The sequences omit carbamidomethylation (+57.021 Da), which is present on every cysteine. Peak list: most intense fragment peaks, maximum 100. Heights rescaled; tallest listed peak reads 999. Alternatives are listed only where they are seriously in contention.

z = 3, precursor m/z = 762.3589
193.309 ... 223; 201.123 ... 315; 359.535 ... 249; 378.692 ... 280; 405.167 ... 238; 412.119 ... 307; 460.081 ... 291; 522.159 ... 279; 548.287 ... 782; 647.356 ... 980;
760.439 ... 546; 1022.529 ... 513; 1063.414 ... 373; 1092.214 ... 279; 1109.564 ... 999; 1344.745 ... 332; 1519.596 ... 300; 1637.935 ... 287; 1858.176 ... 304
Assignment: MLCGENGSVDISDFLVEMIR (strong, 90%)
Modifications: only the fixed ones; Theoretical neutral mass: 2284.0538 Da; Mass error: +0.5 ppm; Bonds covered: 7 of 19; Protein match: Uncharacterized protein (CTHT_0055120, G0SBX3); Location: 231-250; Taxon: Chaetomium thermophilum; Precursor neutral mass: 2284.055 Da; Stretches of unproven order: M1-C3, G4-D10, D13-F14, E17-R20
Identified fragments:
- y9+, 1109.564
- y5+, 647.356
- y4+, 548.287
- y6+, 760.439
- y8+, 1022.529
- b10+, 1063.414
- int(IS), 201.123
- b3+, 405.167

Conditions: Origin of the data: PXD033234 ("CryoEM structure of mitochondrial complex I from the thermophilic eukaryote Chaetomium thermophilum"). organism=Thermochaetoides thermophila. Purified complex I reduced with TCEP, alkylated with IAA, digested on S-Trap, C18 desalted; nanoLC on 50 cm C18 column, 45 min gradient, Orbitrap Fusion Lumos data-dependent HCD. The proteins underwent trypsin digestion. Data were collected with HCD fragmentation on Orbitrap Fusion Lumos.